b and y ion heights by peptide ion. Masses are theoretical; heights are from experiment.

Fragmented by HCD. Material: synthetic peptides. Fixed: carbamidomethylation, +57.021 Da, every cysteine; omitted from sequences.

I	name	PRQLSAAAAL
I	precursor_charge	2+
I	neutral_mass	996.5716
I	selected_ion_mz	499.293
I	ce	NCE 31
Peak m/z | Height | label
:-: | :-: | :-:
866.4843 | 430 | b9
795.4471 | 1000 | b8
724.4100 | 770 | b7
653.3729 | 360 | b6
582.3358 | 70 | b5
495.3038 | 60 | b4
433.7458 | 30 | b9^2
398.2272 | 220 | b8^2
382.2197 | 30 | b3
362.7086 | 590 | b7^2
327.1901 | 210 | b6^2
291.6715 | 60 | b5^2
274.1761 | 30 | y3
254.1611 | 60 | b2
203.1390 | 420 | y2
132.1019 | 400 | y1
END

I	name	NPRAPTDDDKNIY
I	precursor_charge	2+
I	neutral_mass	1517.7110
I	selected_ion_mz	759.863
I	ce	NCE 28
Peak m/z | Height | label
:-: | :-: | :-:
1224.5603 | 30 | b11
1110.5175 | 150 | b10
1080.4844 | 10 | y9
983.4316 | 40 | y8
982.4225 | 180 | b9
867.3955 | 130 | b8
767.3570 | 30 | y6
752.3686 | 130 | b7
702.8413 | 40 | y12^2
669.3259 | 880 | b12^2
654.3149 | 20 | y11^2
652.3301 | 60 | y5
637.3416 | 40 | b6
612.7838 | 1000 | b11^2
555.7623 | 310 | b10^2
537.3031 | 40 | y4
491.7149 | 20 | b9^2
439.2412 | 120 | b4
409.2082 | 30 | y3
368.2041 | 80 | b3
295.1652 | 50 | y2
182.0812 | 20 | y1
END

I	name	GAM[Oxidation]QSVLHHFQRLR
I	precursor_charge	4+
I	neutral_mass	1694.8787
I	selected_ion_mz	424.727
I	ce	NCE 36
Peak m/z | Height | label
:-: | :-: | :-:
856.4901 | 110 | y6
719.4311 | 100 | y5
710.8997 | 30 | y11^2
646.8704 | 450 | y10^2
603.3544 | 220 | y9^2
572.3627 | 30 | y4
553.8201 | 560 | y8^2
497.2781 | 700 | y7^2
474.2689 | 70 | y11^3
428.7487 | 1000 | y6^2
369.5492 | 80 | y8^3
360.2192 | 240 | y5^2
331.8545 | 310 | y7^3
288.2030 | 80 | y2
286.1682 | 120 | y6^3
276.1013 | 90 | b3
175.1190 | 420 | y1
129.0659 | 160 | b2
END

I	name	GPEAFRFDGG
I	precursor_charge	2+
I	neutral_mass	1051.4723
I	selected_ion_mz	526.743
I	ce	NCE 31
Peak m/z | Height | label
:-: | :-: | :-:
920.4261 | 80 | b8
898.4053 | 800 | y8
805.3992 | 50 | b7
769.3628 | 1000 | y7
698.3256 | 760 | y6
658.3307 | 130 | b6
551.2573 | 260 | y5
498.2327 | 550 | y9^2
489.2274 | 90 | b9^2
460.7167 | 50 | b8^2
403.2032 | 30 | b7^2
395.1561 | 30 | y4
355.1612 | 130 | b4
284.1241 | 450 | b3
248.0877 | 30 | y3
155.0815 | 870 | b2
133.0608 | 450 | y2
END

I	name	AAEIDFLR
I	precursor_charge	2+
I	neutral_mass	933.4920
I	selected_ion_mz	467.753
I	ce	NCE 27
Peak m/z | Height | label
:-: | :-: | :-:
863.4622 | 130 | y7
792.4250 | 940 | y6
663.3824 | 930 | y5
550.2984 | 1000 | y4
435.2714 | 370 | y3
432.2347 | 30 | y7^2
396.7162 | 20 | y6^2
385.2082 | 30 | b4
332.1949 | 30 | y5^2
288.2030 | 190 | y2
275.6528 | 30 | y4^2
272.1241 | 400 | b3
175.1190 | 170 | y1
143.0815 | 760 | b2
END

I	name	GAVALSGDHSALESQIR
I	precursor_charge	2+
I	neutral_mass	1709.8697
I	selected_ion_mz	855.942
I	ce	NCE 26
Peak m/z | Height | label
:-: | :-: | :-:
1412.7129 | 300 | y13
1299.6288 | 1000 | y12
1212.5967 | 670 | y11
1208.5906 | 270 | b13
1155.5753 | 220 | y10
1079.5480 | 130 | b12
1040.5483 | 570 | y9
903.4894 | 540 | y8
895.4268 | 170 | b10
816.4574 | 270 | y7
808.3948 | 320 | b9
791.9128 | 330 | y15^2
745.4203 | 130 | y6
742.3786 | 620 | y14^2
706.8600 | 490 | y13^2
671.3359 | 160 | b8
650.3180 | 460 | y12^2
632.3362 | 270 | y5
606.8020 | 140 | y11^2
520.7778 | 110 | y9^2
503.2936 | 390 | y4
499.2875 | 190 | b6
412.2554 | 330 | b5
299.1714 | 740 | b4
228.1343 | 390 | b3
175.1190 | 220 | y1
END

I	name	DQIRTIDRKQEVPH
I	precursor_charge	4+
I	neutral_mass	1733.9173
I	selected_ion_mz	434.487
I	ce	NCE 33
Peak m/z | Height | label
:-: | :-: | :-:
692.3706 | 10 | b11^2
614.3256 | 20 | b5
611.8306 | 50 | y10^2
563.8200 | 30 | b9^2
561.3067 | 40 | y9^2
540.6374 | 110 | y13^3
513.2780 | 20 | b4
504.7647 | 250 | y8^2
497.9512 | 1000 | y12^3
481.2405 | 20 | y4
460.2565 | 340 | y11^3
447.2512 | 90 | y7^2
421.7220 | 90 | b7^2
408.2228 | 50 | y10^3
374.5403 | 10 | y9^3
352.1979 | 40 | y3
336.8456 | 10 | y8^3
298.5032 | 180 | y7^3
257.1426 | 30 | b4^2
253.1295 | 580 | y2
244.0928 | 230 | b2
156.0768 | 470 | y1
END

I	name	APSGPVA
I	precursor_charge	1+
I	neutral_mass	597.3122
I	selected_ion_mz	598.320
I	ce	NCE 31
Peak m/z | Height | label
:-: | :-: | :-:
527.2824 | 960 | y6
509.2718 | 760 | b6
430.2296 | 90 | y5
410.2034 | 110 | b5
343.1976 | 540 | y4
313.1506 | 300 | b4
286.1761 | 1000 | y3
256.1292 | 160 | b3
189.1234 | 70 | y2
169.0972 | 390 | b2
END

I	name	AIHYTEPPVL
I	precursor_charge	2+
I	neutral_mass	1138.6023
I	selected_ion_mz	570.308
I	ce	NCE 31
Peak m/z | Height | label
:-: | :-: | :-:
1008.5149 | 130 | b9
812.3937 | 570 | b7
715.3409 | 410 | b6
586.2984 | 60 | b5
554.3184 | 30 | y5
504.7611 | 80 | b9^2
485.2507 | 140 | b4
455.2269 | 1000 | b8^2
425.2758 | 300 | y4
406.7005 | 930 | b7^2
358.1741 | 40 | b6^2
328.2231 | 120 | y3
322.1874 | 130 | b3
231.1703 | 50 | y2
185.1284 | 70 | b2
132.1019 | 420 | y1
END

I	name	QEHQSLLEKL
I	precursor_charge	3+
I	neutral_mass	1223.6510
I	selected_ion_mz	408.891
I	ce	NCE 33
Peak m/z | Height | label
:-: | :-: | :-:
723.3420 | 52 | b6
702.4396 | 72 | y6
615.4076 | 62 | y5
610.2579 | 113 | b5
523.2260 | 72 | b4
502.3235 | 454 | y4
395.1674 | 433 | b3
389.2395 | 464 | y3
262.1166 | 41 | b4^2
260.1969 | 1000 | y2
251.6654 | 62 | y4^2
198.0873 | 62 | b3^2
132.1019 | 485 | y1
END

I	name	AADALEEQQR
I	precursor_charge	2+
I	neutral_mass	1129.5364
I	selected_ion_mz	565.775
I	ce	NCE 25
Peak m/z | Height | label
:-: | :-: | :-:
988.4694 | 250 | y8
956.4319 | 20 | b9
873.4424 | 180 | y7
828.3734 | 20 | b8
802.4053 | 510 | y6
700.3148 | 40 | b7
689.3213 | 1000 | y5
571.2722 | 90 | b6
560.2787 | 420 | y4
530.2569 | 40 | y9^2
494.7383 | 110 | y8^2
442.2296 | 250 | b5
437.2249 | 30 | y7^2
431.2361 | 160 | y3
401.7063 | 80 | y6^2
329.1456 | 410 | b4
303.1775 | 100 | y2
258.1085 | 440 | b3
175.1190 | 80 | y1
143.0815 | 210 | b2
END

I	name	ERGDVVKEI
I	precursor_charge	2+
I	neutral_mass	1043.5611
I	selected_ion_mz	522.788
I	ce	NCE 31
Peak m/z | Height | label
:-: | :-: | :-:
913.4738 | 50 | b8
784.4312 | 630 | b7
656.3362 | 1000 | b6
557.2678 | 450 | b5
458.2665 | 60 | y8^2
458.1994 | 270 | b4
457.2405 | 520 | b8^2
392.7192 | 30 | b7^2
389.2395 | 190 | y3
286.1510 | 40 | b2
261.1445 | 40 | y2
132.1019 | 70 | y1
END

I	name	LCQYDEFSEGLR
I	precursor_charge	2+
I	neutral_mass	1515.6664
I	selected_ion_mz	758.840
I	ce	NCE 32
Peak m/z | Height | label
:-: | :-: | :-:
1243.5590 | 679 | y10
1115.5004 | 1000 | y9
952.4371 | 755 | y8
837.4101 | 547 | y7
708.3675 | 453 | y6
561.2991 | 283 | y5
402.1806 | 132 | b3
345.2245 | 189 | y3
274.1220 | 509 | b2
175.1190 | 358 | y1
END

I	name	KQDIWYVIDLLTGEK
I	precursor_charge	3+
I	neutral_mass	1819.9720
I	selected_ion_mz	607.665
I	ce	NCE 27
Peak m/z | Height | label
:-: | :-: | :-:
1274.6780 | 30 | b10
1161.5939 | 110 | b9
1150.6354 | 50 | y10
1046.5669 | 30 | b8
987.5721 | 230 | y9
933.4828 | 600 | b7
888.5037 | 890 | y8
834.4145 | 850 | b6
775.4196 | 1000 | y7
744.9085 | 20 | b12^2
671.3511 | 410 | b5
660.3926 | 290 | y6
637.8426 | 10 | b10^2
581.3006 | 40 | b9^2
575.8214 | 10 | y10^2
547.3086 | 300 | y5
523.7871 | 20 | b8^2
494.2897 | 20 | y9^2
485.2718 | 110 | b4
467.2451 | 110 | b7^2
444.7555 | 100 | y8^2
434.2245 | 260 | y4
417.7109 | 130 | b6^2
372.1878 | 10 | b3
336.1792 | 40 | b5^2
333.1768 | 140 | y3
276.1554 | 20 | y2
147.1128 | 40 | y1
END